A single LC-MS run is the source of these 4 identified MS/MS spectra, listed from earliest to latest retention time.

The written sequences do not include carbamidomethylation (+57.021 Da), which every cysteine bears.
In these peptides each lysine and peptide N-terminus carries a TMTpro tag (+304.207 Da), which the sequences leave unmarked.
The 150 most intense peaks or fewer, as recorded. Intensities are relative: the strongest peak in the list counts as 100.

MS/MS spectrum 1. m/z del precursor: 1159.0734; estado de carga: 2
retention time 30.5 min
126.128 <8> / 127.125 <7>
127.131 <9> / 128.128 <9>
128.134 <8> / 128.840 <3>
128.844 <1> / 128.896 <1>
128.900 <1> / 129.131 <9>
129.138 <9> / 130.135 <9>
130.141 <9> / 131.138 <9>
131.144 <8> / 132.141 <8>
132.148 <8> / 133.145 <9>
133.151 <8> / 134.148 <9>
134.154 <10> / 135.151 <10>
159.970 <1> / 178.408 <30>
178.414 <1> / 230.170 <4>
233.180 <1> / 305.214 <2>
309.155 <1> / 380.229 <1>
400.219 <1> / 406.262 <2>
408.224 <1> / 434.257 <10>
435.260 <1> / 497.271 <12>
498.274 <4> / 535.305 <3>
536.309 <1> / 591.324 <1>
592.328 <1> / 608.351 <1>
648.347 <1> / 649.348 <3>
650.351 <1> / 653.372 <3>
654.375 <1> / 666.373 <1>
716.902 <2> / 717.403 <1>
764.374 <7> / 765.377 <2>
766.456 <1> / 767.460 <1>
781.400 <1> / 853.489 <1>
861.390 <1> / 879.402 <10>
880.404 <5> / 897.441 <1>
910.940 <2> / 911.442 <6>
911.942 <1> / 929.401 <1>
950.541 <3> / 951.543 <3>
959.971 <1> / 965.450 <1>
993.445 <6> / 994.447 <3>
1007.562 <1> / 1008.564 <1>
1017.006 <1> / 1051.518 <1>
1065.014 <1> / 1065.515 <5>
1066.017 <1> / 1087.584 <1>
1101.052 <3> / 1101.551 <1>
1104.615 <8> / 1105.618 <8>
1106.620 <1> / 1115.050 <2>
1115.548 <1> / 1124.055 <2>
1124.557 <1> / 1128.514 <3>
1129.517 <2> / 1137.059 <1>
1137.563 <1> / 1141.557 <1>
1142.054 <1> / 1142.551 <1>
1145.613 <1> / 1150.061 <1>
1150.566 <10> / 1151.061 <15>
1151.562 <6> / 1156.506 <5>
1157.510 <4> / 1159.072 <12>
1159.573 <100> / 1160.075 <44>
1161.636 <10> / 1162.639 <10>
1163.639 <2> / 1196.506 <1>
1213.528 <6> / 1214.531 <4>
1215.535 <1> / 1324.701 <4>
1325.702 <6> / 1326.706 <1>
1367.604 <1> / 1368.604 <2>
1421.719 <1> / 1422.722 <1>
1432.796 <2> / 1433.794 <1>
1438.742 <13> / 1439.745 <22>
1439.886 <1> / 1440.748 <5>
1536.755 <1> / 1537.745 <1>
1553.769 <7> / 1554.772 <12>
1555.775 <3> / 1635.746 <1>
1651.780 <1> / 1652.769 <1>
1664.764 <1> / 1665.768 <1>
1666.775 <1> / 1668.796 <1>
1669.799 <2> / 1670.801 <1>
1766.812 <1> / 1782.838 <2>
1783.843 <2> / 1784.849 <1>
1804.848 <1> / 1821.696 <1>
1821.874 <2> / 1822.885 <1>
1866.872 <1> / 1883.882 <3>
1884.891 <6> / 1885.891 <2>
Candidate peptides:
1) ETNDDNYGPGPSLRPPNVA 99%
PTMs: only the fixed ones; Precursor error: +0.7 ppm; Backbone bonds with an ion: 16 of 18; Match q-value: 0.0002; Taxon: Homo sapiens
Fragment ions:
1439.745  y14 13C
1151.061  prec-NH3^2+ 13C
1438.742  y14
1159.072  prec^2+
1554.772  y15 13C
497.271  y5
434.257  b1
879.402  b5
134.154  reporter ion
1162.639  y12 13C
135.151  reporter ion
1150.566  prec-NH3^2+
1161.636  y12
129.138  reporter ion
131.138  reporter ion
133.145  reporter ion
130.141  reporter ion
134.148  reporter ion
130.135  reporter ion
127.131  reporter ion
128.128  reporter ion
129.131  reporter ion
132.141  reporter ion
1104.615  y11
133.151  reporter ion
131.144  reporter ion
132.148  reporter ion
128.134  reporter ion
1105.618  y11 13C
126.128  reporter ion
127.125  reporter ion
764.374  b4
1553.769  y15
1325.702  y13 13C
993.445  b6
1213.528  b8
1151.562  prec-NH3^2+ 13C2
1156.506  b7
1440.748  y14 13C2
880.404  b5 13C
1157.510  b7 13C
1214.531  b8 13C
498.274  y5 13C
1324.701  y13
950.541  y9
994.447  b6 13C
1555.775  y15 13C2
951.543  y9 13C
649.348  b3
653.372  y6
535.305  b2
1128.514  a7
1883.882  y18
1669.799  y16 13C
765.377  b4 13C
1783.843  y17 13C
305.214  whole tag
910.940  b14^2+
406.262  a1
1129.517  a7 13C
1368.604  b10 13C
1782.838  y17
1163.639  y12 13C2
1106.620  y11 13C2
1367.604  b10
1422.722  y14-NH3 13C
1668.796  y16
1065.014  b17^2+
435.260  b1 13C
1664.764  b13
1536.755  y15-NH3
1421.719  y14-NH3
766.456  y7
654.375  y6 13C
1326.706  y13 13C2
1008.564  y10 13C
400.219  y4
1784.849  y17 13C2
1007.562  y10
1537.745  y15-NH3 13C
1196.506  b8-NH3
309.155  internal PPN
1666.775  b13 13C2
1215.535  b8 13C2
767.460  y7 13C
1087.584  y11-NH3
1651.780  y16-NH3
1665.768  b13 13C
1670.801  y16 13C2
1866.872  y18-NH3
536.309  b2 13C
853.489  y8
608.351  internal PGPSLR
408.224  internal PPNV
861.390  b5-H2O
965.450  a6
1150.061  prec-H2O^2+
650.351  b3 13C

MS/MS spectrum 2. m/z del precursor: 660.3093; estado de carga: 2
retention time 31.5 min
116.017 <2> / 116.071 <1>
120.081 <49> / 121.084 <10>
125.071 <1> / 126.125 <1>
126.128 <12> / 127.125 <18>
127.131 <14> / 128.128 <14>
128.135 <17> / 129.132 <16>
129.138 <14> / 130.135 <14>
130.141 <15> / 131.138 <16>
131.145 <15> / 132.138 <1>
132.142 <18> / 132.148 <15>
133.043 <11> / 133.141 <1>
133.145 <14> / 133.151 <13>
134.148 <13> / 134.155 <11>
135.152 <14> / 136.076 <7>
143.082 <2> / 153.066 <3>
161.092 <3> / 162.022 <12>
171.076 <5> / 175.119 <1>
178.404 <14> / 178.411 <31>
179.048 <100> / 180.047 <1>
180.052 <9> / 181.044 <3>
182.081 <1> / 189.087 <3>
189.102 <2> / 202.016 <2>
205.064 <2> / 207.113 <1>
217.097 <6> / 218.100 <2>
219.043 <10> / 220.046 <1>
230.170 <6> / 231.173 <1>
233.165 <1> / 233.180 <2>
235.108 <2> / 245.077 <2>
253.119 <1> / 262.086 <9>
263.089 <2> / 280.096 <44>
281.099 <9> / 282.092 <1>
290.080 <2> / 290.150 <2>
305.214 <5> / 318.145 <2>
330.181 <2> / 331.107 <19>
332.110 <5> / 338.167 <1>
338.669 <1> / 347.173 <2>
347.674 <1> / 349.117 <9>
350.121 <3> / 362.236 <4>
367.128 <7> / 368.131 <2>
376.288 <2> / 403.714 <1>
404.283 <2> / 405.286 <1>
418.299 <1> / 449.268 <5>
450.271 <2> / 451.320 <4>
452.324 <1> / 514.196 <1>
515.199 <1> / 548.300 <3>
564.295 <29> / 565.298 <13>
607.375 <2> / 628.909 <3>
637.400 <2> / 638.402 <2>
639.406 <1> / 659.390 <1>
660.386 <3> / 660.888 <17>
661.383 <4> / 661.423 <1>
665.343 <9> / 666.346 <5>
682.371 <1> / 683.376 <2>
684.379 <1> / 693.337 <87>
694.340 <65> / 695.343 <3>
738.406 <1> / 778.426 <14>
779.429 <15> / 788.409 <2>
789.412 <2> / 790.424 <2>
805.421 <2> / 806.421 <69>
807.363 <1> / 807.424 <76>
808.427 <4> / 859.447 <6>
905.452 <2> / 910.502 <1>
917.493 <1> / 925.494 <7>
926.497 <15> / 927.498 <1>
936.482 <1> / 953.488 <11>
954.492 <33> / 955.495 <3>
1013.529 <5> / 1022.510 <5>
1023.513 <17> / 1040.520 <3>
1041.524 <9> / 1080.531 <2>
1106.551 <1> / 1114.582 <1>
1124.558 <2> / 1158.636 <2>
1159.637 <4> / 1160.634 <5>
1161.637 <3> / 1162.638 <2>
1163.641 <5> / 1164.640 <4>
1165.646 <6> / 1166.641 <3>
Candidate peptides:
1) GSDELFSTC 99%
PTMs: only the fixed ones; Precursor error: +0.4 ppm; Backbone bonds with an ion: 8 of 8; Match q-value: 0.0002; Taxon: Homo sapiens
Fragment ions:
179.048  y1
693.337  b4
806.421  b5
694.340  b4 13C
120.081  immonium F
280.096  y2
564.295  b3
132.142  reporter ion
127.125  reporter ion
128.135  reporter ion
129.132  reporter ion
131.138  reporter ion
130.141  reporter ion
131.145  reporter ion
132.148  reporter ion
127.131  reporter ion
130.135  reporter ion
133.145  reporter ion
128.128  reporter ion
135.152  reporter ion
129.138  reporter ion
778.426  a5
133.151  reporter ion
134.148  reporter ion
565.298  b3 13C
126.128  reporter ion
133.043  immonium C(cam)
134.155  reporter ion
953.488  b6
121.084  immonium F 13C
281.099  y2 13C
180.052  y1 13C
349.117  y3-H2O
262.086  y2-H2O
665.343  a4
367.128  y3
925.494  a6
217.097  internal FS-H2O
332.110  internal SDE
449.268  b2
666.346  a4 13C
1022.510  b7-H2O
171.076  internal ST-H2O
305.214  whole tag
362.236  b1
189.087  internal ST
695.343  b4 13C2
161.092  internal ST-CO
1040.520  b7
350.121  y3-H2O 13C
218.100  internal FS-H2O 13C
368.131  y3 13C
788.409  b5-H2O
450.271  b2 13C
263.089  y2-H2O 13C
245.077  internal DE
235.108  internal FS
207.113  internal FS-CO
132.138  reporter ion
514.196  y4
133.141  reporter ion
126.125  reporter ion

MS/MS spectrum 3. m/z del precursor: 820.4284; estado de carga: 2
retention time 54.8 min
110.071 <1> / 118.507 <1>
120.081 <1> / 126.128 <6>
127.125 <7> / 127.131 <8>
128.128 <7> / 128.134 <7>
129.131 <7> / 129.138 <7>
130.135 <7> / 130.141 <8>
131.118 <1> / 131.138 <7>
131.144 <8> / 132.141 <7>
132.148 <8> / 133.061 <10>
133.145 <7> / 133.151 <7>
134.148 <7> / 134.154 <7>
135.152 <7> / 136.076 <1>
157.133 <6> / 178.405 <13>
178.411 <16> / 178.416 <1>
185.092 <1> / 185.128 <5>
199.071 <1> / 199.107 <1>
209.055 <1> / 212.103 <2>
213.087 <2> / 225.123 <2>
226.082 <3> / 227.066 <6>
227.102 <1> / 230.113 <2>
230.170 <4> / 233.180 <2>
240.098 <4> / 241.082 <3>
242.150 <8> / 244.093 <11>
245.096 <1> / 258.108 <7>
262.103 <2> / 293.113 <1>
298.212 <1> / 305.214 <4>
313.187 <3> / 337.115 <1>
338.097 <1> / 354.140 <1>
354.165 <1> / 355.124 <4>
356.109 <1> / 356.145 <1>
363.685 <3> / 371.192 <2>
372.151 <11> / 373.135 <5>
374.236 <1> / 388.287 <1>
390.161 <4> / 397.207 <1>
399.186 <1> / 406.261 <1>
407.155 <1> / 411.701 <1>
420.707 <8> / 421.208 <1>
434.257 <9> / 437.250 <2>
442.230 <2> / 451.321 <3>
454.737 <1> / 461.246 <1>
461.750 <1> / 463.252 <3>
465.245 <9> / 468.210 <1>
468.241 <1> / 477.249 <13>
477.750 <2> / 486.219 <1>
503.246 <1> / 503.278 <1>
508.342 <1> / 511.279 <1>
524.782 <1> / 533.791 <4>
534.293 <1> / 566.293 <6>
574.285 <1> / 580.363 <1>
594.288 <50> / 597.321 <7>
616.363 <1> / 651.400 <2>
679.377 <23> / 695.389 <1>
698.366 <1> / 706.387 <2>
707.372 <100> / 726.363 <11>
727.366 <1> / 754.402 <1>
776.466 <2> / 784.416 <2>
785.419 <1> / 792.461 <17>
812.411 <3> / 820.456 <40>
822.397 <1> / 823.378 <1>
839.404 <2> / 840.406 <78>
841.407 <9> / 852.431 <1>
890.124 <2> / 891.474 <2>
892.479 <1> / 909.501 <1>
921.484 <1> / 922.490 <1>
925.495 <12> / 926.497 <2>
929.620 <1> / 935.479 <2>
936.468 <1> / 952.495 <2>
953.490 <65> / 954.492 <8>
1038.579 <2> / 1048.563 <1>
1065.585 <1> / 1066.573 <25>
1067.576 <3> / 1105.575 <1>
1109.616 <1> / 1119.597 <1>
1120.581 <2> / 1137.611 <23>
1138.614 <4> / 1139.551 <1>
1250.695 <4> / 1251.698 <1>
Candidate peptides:
1) EYENIIALQEN 99%
PTMs: only the fixed ones; Precursor error: -0.2 ppm; Backbone bonds with an ion: 9 of 10; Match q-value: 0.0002; Taxon: Homo sapiens
Fragment ions:
840.406  b4
953.490  b5
1066.573  b6
1137.611  b7
925.495  a5
726.363  b3
244.093  y2-H2O
372.151  y3-H2O
434.257  b1
841.407  b4 13C
954.492  b5 13C
132.148  reporter ion
131.144  reporter ion
130.141  reporter ion
242.150  internal LQ
127.131  reporter ion
134.154  reporter ion
131.138  reporter ion
132.141  reporter ion
129.138  reporter ion
128.134  reporter ion
133.145  reporter ion
128.128  reporter ion
597.321  b2
129.131  reporter ion
258.108  internal QE
134.148  reporter ion
133.151  reporter ion
135.152  reporter ion
130.135  reporter ion
127.125  reporter ion
126.128  reporter ion
157.133  internal IA-CO
185.128  internal IA
373.135  y3-NH3
1250.695  b8
390.161  y3
1138.614  b7 13C
240.098  internal QE-H2O
305.214  whole tag
812.411  a4
1067.576  b6 13C
313.187  internal ALQ
262.103  y2
230.113  internal QE-CO
1038.579  a6
1120.581  b7-NH3
371.192  internal LQE
442.230  internal ALQE
935.479  b5-H2O
926.497  a5 13C
407.155  internal YEN
486.219  y4-NH3
503.246  y4
727.366  b3 13C
136.076  immonium Y
298.212  internal IIA
1109.616  a7
698.366  a3
1048.563  b6-H2O
822.397  b4-H2O
823.378  b4-NH3
293.113  internal YE
936.468  b5-NH3
406.261  a1
245.096  y2-H2O 13C
574.285  y5
1119.597  b7-H2O
1251.698  b8 13C

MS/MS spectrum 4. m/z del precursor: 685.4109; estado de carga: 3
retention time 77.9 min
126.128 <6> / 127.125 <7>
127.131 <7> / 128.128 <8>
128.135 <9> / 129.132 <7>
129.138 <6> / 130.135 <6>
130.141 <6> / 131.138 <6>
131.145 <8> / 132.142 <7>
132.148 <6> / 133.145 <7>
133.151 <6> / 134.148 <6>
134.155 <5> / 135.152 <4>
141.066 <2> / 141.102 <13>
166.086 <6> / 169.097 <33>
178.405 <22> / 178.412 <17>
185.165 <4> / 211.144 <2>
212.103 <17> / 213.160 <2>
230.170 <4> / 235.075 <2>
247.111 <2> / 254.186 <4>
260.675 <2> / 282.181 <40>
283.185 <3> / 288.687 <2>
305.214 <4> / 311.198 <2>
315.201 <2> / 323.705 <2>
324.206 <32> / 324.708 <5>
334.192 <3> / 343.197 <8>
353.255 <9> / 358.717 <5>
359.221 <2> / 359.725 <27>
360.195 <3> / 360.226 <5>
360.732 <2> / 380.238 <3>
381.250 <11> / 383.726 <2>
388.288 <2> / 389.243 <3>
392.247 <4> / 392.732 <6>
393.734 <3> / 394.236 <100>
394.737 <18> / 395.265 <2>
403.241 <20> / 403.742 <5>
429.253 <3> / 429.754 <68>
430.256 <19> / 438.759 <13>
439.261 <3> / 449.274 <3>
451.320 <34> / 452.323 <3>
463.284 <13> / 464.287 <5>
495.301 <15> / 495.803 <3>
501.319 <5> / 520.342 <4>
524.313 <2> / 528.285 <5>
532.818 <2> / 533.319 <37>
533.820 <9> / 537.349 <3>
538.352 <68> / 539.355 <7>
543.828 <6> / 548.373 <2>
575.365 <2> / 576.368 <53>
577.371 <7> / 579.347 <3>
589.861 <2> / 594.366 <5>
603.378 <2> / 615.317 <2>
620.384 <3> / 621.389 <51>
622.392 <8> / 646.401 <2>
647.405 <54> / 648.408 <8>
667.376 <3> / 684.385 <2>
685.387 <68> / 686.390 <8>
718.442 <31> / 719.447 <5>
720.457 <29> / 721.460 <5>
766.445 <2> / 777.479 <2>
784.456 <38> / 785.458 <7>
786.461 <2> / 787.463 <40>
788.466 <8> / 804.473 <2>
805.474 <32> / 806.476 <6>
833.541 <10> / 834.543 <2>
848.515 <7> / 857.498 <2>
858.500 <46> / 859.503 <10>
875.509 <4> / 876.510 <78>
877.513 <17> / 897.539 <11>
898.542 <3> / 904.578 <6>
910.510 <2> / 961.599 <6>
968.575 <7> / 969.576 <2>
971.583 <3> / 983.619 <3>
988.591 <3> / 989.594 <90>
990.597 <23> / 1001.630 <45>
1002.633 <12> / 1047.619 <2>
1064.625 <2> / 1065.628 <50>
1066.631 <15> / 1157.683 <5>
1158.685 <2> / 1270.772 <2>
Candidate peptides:
1) SALAASALPALVM(+15.99)SK 99%
PTMs: oxidation on M13; Precursor error: +0.3 ppm; Backbone bonds with an ion: 14 of 14; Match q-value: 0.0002; Taxon: Homo sapiens
Fragment ions:
989.594  b8
876.510  b7
538.352  y2
647.405  b4
576.368  b3
621.389  y3-CH4SO
1065.628  y7
858.500  b7-H2O
1001.630  y7-CH4SO
787.463  b6-H2O
282.181  internal ALP
784.456  y4
533.319  y7^2+
451.320  y1
169.097  internal PA
805.474  b6
718.442  b5
720.457  y4-CH4SO
990.597  b8 13C
877.513  b7 13C
1066.631  y7 13C
141.102  internal PA-CO
463.284  b2
1002.633  y7-CH4SO 13C
897.539  y5
381.250  internal PALV
859.503  b7-H2O 13C
833.541  y5-CH4SO
533.820  y7^2+ 13C
128.135  reporter ion
648.408  b4 13C
128.128  reporter ion
622.392  y3-CH4SO 13C
131.145  reporter ion
343.197  y3^2+
788.466  b6-H2O 13C
127.131  reporter ion
132.142  reporter ion
785.458  y4 13C
539.355  y2 13C
848.515  a7
133.145  reporter ion
129.132  reporter ion
577.371  b3 13C
127.125  reporter ion
968.575  y6
132.148  reporter ion
134.148  reporter ion
133.151  reporter ion
806.476  b6 13C
130.135  reporter ion
961.599  a8
130.141  reporter ion
904.578  y6-CH4SO
392.732  y4^2+
129.138  reporter ion
131.138  reporter ion
126.128  reporter ion
721.460  y4-CH4SO 13C
1157.683  b10
719.447  b5 13C
501.319  y7-CH4SO^2+
528.285  internal PALVM(+15.99)
464.287  b2 13C
134.155  reporter ion
135.152  reporter ion
520.342  y2-H2O
185.165  internal LV-CO
392.247  b1
305.214  whole tag
898.542  y5 13C
667.376  y3-H2O
334.192  y3-H2O^2+
283.185  internal ALP 13C
449.274  y5^2+
452.323  y1 13C
971.583  b8-H2O
360.195  internal LVM(+15.99)
311.198  y3-CH4SO^2+
247.111  internal VM(+15.99)
786.461  y4 13C2
548.373  a3
360.732  y4-CH4SO^2+
589.861  y8^2+
211.144  internal LP
260.675  y2-H2O^2+
777.479  a6
213.160  internal LV
834.543  y5-CH4SO 13C
1158.685  b10 13C
524.313  y7-H2O^2+
383.726  y4-H2O^2+
395.265  internal LPAL
615.317  internal PALVM(+15.99)S
1047.619  y7-H2O
235.075  internal M(+15.99)S
1270.772  b11
766.445  y4-H2O
969.576  y6 13C

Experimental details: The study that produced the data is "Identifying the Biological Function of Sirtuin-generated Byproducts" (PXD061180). The sample is from Homo sapiens. Sample details: strain: HCT116; material: cell lysate; extract: soluble fraction after 48-58 °C heat gradient; multiplexed treatments: water control, O-acetyl-ADP-ribose, ADP-ribose, nicotinamide, NAD, AMP (1 mM each). Protease for the digest: trypsin. Spectra were recorded on Orbitrap Fusion Lumos using HCD fragmentation.